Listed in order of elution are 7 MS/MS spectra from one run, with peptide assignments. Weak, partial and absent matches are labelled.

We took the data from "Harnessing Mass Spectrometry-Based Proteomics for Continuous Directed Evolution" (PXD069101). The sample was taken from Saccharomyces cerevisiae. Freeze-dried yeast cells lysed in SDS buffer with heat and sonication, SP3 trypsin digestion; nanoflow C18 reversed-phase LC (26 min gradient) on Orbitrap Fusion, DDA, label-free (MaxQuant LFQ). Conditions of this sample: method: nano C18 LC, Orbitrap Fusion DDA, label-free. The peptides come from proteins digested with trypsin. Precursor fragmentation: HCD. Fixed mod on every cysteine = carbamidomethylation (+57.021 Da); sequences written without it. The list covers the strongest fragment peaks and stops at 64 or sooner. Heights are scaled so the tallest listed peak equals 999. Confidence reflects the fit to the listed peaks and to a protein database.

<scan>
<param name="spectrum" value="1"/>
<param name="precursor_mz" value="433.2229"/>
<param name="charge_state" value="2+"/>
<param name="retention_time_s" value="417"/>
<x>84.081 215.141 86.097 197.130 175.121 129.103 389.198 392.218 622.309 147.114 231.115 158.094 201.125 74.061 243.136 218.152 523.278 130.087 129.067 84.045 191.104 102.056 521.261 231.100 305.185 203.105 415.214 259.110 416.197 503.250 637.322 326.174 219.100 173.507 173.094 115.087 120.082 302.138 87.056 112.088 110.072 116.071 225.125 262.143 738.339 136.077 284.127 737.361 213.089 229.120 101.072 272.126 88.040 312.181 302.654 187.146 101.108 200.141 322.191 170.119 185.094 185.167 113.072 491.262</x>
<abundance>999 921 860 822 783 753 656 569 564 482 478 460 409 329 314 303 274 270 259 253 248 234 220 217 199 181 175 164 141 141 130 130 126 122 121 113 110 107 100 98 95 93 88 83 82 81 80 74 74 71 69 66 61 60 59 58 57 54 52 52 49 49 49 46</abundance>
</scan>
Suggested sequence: EITESSAK isolated at M+1 (almost certain, 99%)
What each peak is:
* 74.061 = imm(T)
* 84.045 = imm(E-H2O)
* 84.081 = imm(K-NH3)
* 86.097 = imm(L/I)
* 101.108 = imm(K)
* 102.056 = a1
* 129.103 = y1-H2O
* 130.087 = y1-NH3
* 147.114 = y1
* 200.141 = y2-H2O
* 201.125 = y2-NH3
* 215.141 = a2
* 218.152 = y2
* 225.125 = b2-H2O
* 243.136 = b2
* 302.654 = y6-H2O++
* 305.185 = y3
* 326.174 = b3-H2O
* 392.218 = y4
* 503.250 = y5-H2O
* 521.261 = y5
* 622.309 = y6

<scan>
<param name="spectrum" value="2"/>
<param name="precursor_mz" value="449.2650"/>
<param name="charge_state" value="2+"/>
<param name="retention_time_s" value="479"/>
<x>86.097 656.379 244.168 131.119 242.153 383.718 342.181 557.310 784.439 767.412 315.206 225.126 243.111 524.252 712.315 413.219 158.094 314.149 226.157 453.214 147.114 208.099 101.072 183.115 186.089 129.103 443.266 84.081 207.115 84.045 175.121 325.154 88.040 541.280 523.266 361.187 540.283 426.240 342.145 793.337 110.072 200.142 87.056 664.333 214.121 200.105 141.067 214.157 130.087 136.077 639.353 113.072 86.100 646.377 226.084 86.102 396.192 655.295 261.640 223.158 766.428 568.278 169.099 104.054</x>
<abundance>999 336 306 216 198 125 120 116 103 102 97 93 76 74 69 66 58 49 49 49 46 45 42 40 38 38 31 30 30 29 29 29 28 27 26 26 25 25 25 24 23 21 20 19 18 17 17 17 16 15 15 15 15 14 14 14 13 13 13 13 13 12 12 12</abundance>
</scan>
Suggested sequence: IQVNQAPK (almost certain, 99%)
What each peak is:
* 84.045 = imm(Q-NH3)
* 84.081 = imm(K-NH3)
* 86.097 = imm(L/I)
* 87.056 = imm(N)
* 101.072 = imm(Q)
* 129.103 = y1-H2O
* 130.087 = y1-NH3
* 147.114 = y1
* 169.099 = internal AP
* 200.105 = internal QA
* 214.121 = internal VN
* 214.157 = a2
* 225.126 = b2-NH3
* 226.157 = y2-H2O
* 242.153 = b2
* 243.111 = internal NQ
* 244.168 = y2
* 314.149 = internal NQA
* 315.206 = y3
* 342.181 = internal QVN
* 413.219 = internal VNQA
* 426.240 = y4-NH3
* 443.266 = y4
* 540.283 = y5-NH3
* 557.310 = y5
* 639.353 = y6-NH3
* 656.379 = y6
* 767.412 = y7-NH3
* 784.439 = y7

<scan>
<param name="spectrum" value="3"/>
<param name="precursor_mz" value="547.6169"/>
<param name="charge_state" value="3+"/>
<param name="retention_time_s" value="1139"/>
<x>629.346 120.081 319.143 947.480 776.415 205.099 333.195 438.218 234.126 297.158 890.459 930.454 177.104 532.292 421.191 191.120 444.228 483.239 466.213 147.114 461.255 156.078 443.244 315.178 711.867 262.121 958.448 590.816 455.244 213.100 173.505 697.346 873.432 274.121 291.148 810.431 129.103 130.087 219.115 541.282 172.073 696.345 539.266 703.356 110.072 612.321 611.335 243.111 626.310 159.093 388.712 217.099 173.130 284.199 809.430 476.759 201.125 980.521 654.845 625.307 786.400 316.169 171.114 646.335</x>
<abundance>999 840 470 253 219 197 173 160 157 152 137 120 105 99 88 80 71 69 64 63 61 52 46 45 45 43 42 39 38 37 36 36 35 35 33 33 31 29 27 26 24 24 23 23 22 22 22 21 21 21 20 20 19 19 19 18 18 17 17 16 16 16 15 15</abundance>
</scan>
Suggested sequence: AFNQVEIRPEMLGH (highly likely, 90%)
What each peak is:
* 110.072 = imm(H)
* 120.081 = imm(F)
* 156.078 = y1
* 191.120 = a2
* 213.100 = y2
* 219.115 = b2
* 476.759 = y8++
* 541.282 = y9++
* 590.816 = y10++
* 646.335 = y11-NH3++
* 654.845 = y11++
* 703.356 = y12-NH3++
* 711.867 = y12++

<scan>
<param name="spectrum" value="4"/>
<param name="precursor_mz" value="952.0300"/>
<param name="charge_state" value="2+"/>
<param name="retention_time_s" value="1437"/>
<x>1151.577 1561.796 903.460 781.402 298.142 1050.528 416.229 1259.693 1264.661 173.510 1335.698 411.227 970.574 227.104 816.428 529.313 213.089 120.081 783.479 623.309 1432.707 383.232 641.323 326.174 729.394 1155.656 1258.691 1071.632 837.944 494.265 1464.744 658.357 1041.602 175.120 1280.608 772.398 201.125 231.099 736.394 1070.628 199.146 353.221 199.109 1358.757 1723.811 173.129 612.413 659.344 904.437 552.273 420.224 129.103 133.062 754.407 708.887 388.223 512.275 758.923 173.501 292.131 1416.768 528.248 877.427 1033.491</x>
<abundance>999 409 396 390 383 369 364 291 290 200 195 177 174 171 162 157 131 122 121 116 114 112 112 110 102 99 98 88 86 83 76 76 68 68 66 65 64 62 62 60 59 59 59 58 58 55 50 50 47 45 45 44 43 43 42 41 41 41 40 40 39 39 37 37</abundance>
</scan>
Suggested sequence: KVVITAPSSSAPMFVVGVN (more likely than not, 75%); alternatively another sequence or form (less likely, 25%)
What each peak is:
* 120.081 = imm(F)
* 133.062 = y1
* 388.223 = y4
* 612.413 = b6
* 708.887 = b14++
* 1041.602 = b11
* 1416.768 = b14

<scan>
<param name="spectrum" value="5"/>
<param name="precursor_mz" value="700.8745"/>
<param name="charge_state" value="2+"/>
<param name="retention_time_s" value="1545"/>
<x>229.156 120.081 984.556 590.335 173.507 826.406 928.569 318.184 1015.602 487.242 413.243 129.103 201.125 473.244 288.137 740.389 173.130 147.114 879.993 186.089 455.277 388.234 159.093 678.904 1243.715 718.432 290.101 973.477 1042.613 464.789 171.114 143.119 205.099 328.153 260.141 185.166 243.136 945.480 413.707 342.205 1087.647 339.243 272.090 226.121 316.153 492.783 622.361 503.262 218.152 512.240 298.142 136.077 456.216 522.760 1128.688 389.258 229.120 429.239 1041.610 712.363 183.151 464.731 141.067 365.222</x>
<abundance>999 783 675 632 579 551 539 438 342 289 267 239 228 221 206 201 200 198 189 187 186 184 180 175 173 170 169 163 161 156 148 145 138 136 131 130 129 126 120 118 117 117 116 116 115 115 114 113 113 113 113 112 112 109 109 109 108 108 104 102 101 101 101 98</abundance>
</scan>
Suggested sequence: AVLEFTPETPSPL (less likely, 35%); alternatively another sequence or form (more likely than not, 65%)
What each peak is:
* 120.081 = imm(F)
* 143.119 = a2
* 171.114 = b2
* 229.156 = y2
* 413.243 = b4
* 740.389 = y7

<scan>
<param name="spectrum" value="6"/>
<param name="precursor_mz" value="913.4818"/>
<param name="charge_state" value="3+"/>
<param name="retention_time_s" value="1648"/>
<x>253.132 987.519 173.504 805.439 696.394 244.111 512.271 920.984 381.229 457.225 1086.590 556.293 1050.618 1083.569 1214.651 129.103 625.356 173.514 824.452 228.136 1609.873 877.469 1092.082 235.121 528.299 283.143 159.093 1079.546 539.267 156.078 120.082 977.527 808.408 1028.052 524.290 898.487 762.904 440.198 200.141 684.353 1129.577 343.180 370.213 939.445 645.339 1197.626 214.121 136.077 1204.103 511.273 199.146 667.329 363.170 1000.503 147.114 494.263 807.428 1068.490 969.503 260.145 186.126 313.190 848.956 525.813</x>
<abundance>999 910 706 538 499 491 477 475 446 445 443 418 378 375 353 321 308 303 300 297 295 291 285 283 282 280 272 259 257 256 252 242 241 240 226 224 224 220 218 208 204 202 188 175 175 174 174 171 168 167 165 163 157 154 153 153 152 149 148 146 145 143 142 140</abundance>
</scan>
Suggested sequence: WGVNVQTLSGSPANLQVYQAIMKPH (almost certain, 99%)
What each peak is:
* 136.077 = imm(Y)
* 156.078 = y1
* 159.093 = imm(W)
* 186.126 = internal VN-CO
* 200.141 = internal VQ-CO
* 214.121 = internal VN
* 228.136 = internal VQ
* 235.121 = y2-H2O
* 244.111 = b2
* 253.132 = y2
* 260.145 = internal MK
* 283.143 = internal PAN
* 313.190 = internal VNV
* 343.180 = b3
* 363.170 = internal YQA
* 370.213 = internal GVNV
* 381.229 = y3
* 440.198 = b4-NH3
* 457.225 = b4
* 494.263 = y8++
* 512.271 = y4
* 524.290 = internal PANLQ
* 528.299 = a5
* 539.267 = b5-NH3
* 556.293 = b5
* 625.356 = y5
* 667.329 = b6-NH3
* 684.353 = b6
* 696.394 = y6
* 805.439 = y14++
* 807.428 = y7-NH3
* 824.452 = y7
* 848.956 = y15++
* 877.469 = y16++
* 898.487 = b8
* 920.984 = y17++
* 977.527 = y18++
* 987.519 = y8
* 1028.052 = y19++
* 1083.569 = y20-NH3++
* 1086.590 = y9
* 1092.082 = y20++
* 1129.577 = b11
* 1197.626 = y10-NH3
* 1214.651 = y10
* 1609.873 = y14

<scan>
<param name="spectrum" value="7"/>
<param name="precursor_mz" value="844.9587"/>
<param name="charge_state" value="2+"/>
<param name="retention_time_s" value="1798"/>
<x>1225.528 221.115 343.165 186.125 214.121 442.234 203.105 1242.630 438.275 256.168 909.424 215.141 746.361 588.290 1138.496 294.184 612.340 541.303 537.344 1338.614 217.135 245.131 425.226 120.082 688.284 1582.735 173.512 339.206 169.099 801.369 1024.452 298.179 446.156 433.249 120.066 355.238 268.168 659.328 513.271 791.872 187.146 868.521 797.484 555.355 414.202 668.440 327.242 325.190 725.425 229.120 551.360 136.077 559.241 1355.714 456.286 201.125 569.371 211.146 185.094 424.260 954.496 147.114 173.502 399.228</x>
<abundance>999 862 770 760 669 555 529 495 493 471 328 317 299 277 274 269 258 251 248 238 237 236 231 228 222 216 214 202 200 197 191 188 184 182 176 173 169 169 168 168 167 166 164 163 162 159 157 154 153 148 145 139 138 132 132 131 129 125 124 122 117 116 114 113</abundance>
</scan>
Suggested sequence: VGVVSILEAGDSDILTT (almost certain, 99%)
What each peak is:
* 120.066 = y1
* 203.105 = y2-H2O
* 221.115 = y2
* 256.168 = b3
* 327.242 = a4
* 355.238 = b4
* 424.260 = b5-H2O
* 537.344 = b6-H2O
* 555.355 = b6
* 668.440 = b7
* 746.361 = y7-H2O
* 797.484 = b8
* 868.521 = b9
* 1242.630 = b13
* 1355.714 = b14